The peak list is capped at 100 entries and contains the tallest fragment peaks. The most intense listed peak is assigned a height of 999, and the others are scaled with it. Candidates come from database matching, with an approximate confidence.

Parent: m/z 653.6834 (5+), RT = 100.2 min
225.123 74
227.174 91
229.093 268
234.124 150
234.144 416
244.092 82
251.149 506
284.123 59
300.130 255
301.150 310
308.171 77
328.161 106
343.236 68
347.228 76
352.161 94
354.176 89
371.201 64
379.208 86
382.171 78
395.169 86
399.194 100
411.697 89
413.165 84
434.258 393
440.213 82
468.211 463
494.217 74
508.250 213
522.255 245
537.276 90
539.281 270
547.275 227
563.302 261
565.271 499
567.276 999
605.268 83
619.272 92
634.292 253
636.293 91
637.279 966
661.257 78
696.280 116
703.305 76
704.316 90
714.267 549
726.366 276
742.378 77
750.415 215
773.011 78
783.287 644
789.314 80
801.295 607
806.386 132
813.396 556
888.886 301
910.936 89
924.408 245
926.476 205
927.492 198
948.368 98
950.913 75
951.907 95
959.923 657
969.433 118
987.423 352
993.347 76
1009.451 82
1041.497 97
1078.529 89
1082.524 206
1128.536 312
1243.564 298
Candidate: LHGAEGC[Methylthio]SFANNVAAHDSGHDSDLSYESLSK (0.99)
Molecular formula: C135H202N40O51S2
Theoretical neutral mass: 3263.3884 Da
Intensity explained: 54%
Precursor neutral mass: 3263.381 Da
Order not shown by the fragments: L1-H2, A10-N12, H16-H20, S30-K31
Peak labels:
internal-NN	229.093
y2	234.144
b2	251.149
internal-ANN	300.130
b3	308.171
internal-NNV	328.161
y3	347.228
b4	379.208
internal-HGAE	395.169
internal-ANNV	399.194
y4	434.258
b5	508.250
a6	537.276
y5	563.302
b6	565.271
b7	714.267
y6	726.366
y22+++	773.011
b8-H2O	783.287
b8	801.295
y7	813.396
y16++	888.886
y17++	924.408
y8	926.476
b9	948.368
y18-H2O++	950.913
y18++	959.923
y19++	1009.451
y9	1041.497
y10	1128.536
y11	1243.564

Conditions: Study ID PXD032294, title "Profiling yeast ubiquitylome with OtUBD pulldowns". The sample was obtained from Saccharomyces cerevisiae. Protease: trypsin. Recorded on Q Exactive.